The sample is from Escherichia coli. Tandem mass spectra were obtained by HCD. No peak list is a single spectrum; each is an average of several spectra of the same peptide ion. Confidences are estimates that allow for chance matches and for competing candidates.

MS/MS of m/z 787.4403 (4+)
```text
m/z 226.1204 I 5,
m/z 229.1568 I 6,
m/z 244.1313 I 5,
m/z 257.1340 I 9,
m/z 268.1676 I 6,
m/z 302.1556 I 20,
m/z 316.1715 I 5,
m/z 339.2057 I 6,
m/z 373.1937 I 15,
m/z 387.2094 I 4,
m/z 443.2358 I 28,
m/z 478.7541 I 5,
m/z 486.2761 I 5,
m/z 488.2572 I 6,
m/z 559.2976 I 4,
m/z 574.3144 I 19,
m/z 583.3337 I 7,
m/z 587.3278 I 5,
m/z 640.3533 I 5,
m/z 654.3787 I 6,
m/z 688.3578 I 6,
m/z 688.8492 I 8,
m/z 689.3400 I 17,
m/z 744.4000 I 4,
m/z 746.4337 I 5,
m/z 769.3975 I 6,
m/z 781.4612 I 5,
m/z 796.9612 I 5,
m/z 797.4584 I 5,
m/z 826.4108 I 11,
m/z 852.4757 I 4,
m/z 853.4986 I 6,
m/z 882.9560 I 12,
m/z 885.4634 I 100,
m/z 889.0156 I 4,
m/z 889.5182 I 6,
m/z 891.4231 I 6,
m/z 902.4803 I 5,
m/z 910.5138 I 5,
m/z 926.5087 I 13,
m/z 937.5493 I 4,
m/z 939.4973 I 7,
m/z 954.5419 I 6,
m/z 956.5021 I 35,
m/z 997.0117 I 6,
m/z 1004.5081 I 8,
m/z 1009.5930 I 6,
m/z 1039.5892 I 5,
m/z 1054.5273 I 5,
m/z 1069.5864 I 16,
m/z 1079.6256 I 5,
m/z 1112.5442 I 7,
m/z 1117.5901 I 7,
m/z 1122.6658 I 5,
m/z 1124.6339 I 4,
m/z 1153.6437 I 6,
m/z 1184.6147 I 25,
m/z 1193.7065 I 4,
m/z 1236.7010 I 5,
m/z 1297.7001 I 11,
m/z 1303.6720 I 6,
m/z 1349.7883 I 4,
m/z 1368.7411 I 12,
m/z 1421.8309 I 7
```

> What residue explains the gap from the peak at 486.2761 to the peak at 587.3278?
Subtraction gives 101.0517, which matches the residue mass of threonine (T) (101.0477).

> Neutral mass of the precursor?
It comes to 3145.732 Da, via (m/z − 1.00728) × 4.

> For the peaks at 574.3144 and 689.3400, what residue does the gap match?
They sit 115.0256 apart, and that matches aspartate (D) (residue mass 115.0269).

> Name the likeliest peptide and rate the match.
- AVMALTALAPDRIDKLVAIDIAPVDYHVR: 0.99

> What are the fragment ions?
244.1313: int DK
268.1676: int APV
302.1556: b3
316.1715: int MAL
373.1937: b4
443.2358: y7^2
478.7541: y8^2
486.2761: b5
574.3144: y4
587.3278: b6
640.3533: b7-H2O
689.3400: y5
885.4634: y7
956.5021: y8
1039.5892: b20^2
1069.5864: y9
1184.6147: y10
1236.7010: y22-NH3^2
1297.7001: y11
1368.7411: y12

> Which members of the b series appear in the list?
b3, b4, b5, b6 and b20.

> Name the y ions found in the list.
y4, y5, y7, y8, y9, y10, y11 and y12.

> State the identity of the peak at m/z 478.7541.
m/z 478.7541: y8^2, the last 8 residues (APVDYHVR), charge 2+.

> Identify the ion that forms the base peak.
That's y7 at m/z 885.4634, in other words the last 7 residues (PVDYHVR), charge 1+.